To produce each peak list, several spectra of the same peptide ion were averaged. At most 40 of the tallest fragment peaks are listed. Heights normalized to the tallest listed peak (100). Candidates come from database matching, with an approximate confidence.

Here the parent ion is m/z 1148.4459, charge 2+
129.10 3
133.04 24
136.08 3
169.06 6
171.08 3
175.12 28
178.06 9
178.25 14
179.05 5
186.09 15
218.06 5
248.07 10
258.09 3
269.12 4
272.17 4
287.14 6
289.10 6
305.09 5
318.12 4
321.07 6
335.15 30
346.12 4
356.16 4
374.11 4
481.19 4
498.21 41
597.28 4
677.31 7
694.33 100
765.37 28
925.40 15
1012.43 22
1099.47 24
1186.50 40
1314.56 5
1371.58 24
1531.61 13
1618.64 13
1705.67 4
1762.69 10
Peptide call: GQTSC(+57.02)GSSC(+57.02)GQSSSC(+57.02)APVYC(+57.02)R (prob. 99%)
Theoretical neutral mass: 2294.8773 Da
Backbone bonds with an ion: 18 of 20
Residues the ladder does not order: G1-Q2, S4-C5
Fragment ions: 133.04 imm C(cam); 136.08 imm Y; 169.06 b_2-NH3; 175.12 y_1; 186.09 b_2; 218.06 int(C(+57.02)G); 248.07 int(SC(+57.02)); 269.12 b_3-H2O; 287.14 b_3; 305.09 int(SC(+57.02)G); 318.12 y_2-NH3; 335.15 y_2; 346.12 int(C(+57.02)GQ); 356.16 b_4-H2O; 481.19 y_3-NH3; 498.21 y_3; 597.28 y_4; 677.31 y_5-NH3; 694.33 y_5; 765.37 y_6; 925.40 y_7; 1012.43 y_8; 1099.47 y_9; 1186.50 y_10; 1314.56 y_11; 1371.58 y_12; 1531.61 y_13; 1618.64 y_14; 1705.67 y_15; 1762.69 y_16

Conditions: Species: Homo sapiens. Acquired with HCD fragmentation.